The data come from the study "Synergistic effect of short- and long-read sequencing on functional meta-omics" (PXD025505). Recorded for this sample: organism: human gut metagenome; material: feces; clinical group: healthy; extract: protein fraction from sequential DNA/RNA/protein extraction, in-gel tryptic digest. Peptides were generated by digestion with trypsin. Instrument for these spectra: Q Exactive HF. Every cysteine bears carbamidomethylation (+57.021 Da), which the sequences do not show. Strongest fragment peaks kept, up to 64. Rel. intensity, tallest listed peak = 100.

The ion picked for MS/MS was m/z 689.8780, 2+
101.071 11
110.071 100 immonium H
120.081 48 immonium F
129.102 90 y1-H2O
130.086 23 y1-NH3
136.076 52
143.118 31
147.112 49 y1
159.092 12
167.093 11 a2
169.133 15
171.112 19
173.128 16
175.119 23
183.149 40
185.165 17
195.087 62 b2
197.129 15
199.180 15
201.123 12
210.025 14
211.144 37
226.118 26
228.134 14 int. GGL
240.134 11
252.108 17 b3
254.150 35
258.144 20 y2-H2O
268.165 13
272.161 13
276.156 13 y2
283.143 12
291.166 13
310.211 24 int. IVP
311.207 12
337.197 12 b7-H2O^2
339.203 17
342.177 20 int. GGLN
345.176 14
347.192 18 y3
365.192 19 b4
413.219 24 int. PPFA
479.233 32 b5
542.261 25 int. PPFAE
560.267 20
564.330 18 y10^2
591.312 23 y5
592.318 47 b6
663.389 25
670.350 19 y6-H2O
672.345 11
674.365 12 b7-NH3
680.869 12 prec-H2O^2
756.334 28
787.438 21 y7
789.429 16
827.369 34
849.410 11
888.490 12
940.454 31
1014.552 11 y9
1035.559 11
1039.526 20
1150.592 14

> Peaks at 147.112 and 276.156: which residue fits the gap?
The interval measures 129.044 and matches glutamate (E), residue mass 129.043.

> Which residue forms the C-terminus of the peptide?
Lysine (K).

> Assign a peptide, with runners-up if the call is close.
HGGLNIVPPFAEK
Confidence: 0.99